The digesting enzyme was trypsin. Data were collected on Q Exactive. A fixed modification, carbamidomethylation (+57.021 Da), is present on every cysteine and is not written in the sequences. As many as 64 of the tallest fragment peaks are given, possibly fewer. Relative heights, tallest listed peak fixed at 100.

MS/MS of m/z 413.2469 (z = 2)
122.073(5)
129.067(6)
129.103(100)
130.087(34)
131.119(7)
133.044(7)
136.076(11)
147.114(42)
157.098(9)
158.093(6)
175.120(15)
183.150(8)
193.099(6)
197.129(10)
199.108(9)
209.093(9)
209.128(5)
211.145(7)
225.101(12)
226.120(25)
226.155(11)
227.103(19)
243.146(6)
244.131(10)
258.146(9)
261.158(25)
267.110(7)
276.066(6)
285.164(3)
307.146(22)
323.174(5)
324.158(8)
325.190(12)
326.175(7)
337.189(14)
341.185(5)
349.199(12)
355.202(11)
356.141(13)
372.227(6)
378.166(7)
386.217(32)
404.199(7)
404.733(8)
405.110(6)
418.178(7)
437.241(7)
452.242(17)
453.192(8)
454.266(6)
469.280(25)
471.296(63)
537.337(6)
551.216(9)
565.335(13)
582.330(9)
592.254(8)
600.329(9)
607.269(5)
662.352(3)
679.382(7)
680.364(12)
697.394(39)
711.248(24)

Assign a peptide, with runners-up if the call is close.
KPEPINK [98%]

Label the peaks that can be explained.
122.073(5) none
129.067(6) none
129.103(100) y_1-H2O
130.087(34) y_1-NH3
131.119(7) none
133.044(7) none
136.076(11) none
147.114(42) y_1
157.098(9) none
158.093(6) none
175.120(15) none
183.150(8) none
193.099(6) none
197.129(10) none
199.108(9) none
209.093(9) none
209.128(5) b_2-NH3
211.145(7) none
225.101(12) none
226.120(25) none
226.155(11) b_2
227.103(19) none
243.146(6) y_2-H2O
244.131(10) y_2-NH3
258.146(9) none
261.158(25) y_2
267.110(7) none
276.066(6) none
285.164(3) none
307.146(22) none
323.174(5) none
324.158(8) int PEP
325.190(12) int PIN
326.175(7) none
337.189(14) b_3-H2O
341.185(5) none
349.199(12) y_6 2+
355.202(11) b_3
356.141(13) none
372.227(6) none
378.166(7) none
386.217(32) none
404.199(7) none
404.733(8) precursor-NH3 2+
405.110(6) none
418.178(7) none
437.241(7) int PEPI
452.242(17) none
453.192(8) none
454.266(6) y_4-NH3
469.280(25) none
471.296(63) y_4
537.337(6) none
551.216(9) none
565.335(13) b_5
582.330(9) y_5-H2O
592.254(8) none
600.329(9) y_5
607.269(5) none
662.352(3) b_6-NH3
679.382(7) b_6
680.364(12) y_6-NH3
697.394(39) y_6
711.248(24) none

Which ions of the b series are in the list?
b2, b3, b5 and b6.

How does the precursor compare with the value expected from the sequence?
The error is +4.4 ppm relative to the theoretical m/z of 413.2451.